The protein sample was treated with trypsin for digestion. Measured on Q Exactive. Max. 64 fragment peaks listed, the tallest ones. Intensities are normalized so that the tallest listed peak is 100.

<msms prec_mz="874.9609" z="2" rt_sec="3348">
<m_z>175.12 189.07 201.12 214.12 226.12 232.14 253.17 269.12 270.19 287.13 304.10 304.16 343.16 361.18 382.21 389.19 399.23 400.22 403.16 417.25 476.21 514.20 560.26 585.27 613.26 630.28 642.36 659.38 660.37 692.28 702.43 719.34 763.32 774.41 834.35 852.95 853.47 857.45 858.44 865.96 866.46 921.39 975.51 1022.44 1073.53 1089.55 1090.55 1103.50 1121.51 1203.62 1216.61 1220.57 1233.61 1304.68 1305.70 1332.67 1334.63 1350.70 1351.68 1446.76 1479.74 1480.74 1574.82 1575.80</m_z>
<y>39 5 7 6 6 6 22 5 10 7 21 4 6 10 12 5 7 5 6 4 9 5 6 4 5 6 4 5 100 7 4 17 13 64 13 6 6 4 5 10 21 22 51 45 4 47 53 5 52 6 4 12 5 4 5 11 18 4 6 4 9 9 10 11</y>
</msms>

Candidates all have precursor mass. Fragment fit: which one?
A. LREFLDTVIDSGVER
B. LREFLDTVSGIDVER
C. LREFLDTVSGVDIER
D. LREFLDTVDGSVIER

D fits best. For the b and y ions, the match counts are 12 for A, 12 for B, 14 for C and 16 for D.

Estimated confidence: 99%
Assigned peaks:
m/z 175.12: y1
m/z 304.16: y2
m/z 417.25: y3
m/z 660.37: y6
m/z 975.51: y9
m/z 1203.62: y11
m/z 1350.70: y12
m/z 1479.74: y13
m/z 270.19: b2
m/z 399.23: b3
m/z 659.38: b5
m/z 774.41: b6
m/z 1089.55: b9
m/z 1233.61: b11
m/z 1332.67: b12
m/z 1574.82: b14
m/z 287.13: y2-NH3
m/z 400.22: y3-NH3
m/z 253.17: b2-NH3
m/z 382.21: b3-NH3
m/z 642.36: b5-NH3
m/z 857.45: b7-H2O
m/z 858.44: b7-NH3
m/z 1304.68: a12
m/z 865.96: p-H2O++
m/z 201.12: TV internal
m/z 866.46: p-H2O++ isotope
m/z 1090.55: b9 isotope
m/z 1305.70: a12 isotope
m/z 1351.68: y12 isotope
m/z 1480.74: y13 isotope
m/z 1575.80: b14 isotope
Probable second peptide in the scan: GMDINVVTSAATDDEGR (2+), giving b2 189.07, y2 232.14, b3 304.10, y3 361.18, y4 476.21, b6 630.28, y6 692.28, y7 763.32, y8 834.35, y9 921.39, y10 1022.44, y11 1121.51, y12 1220.57, y13 1334.63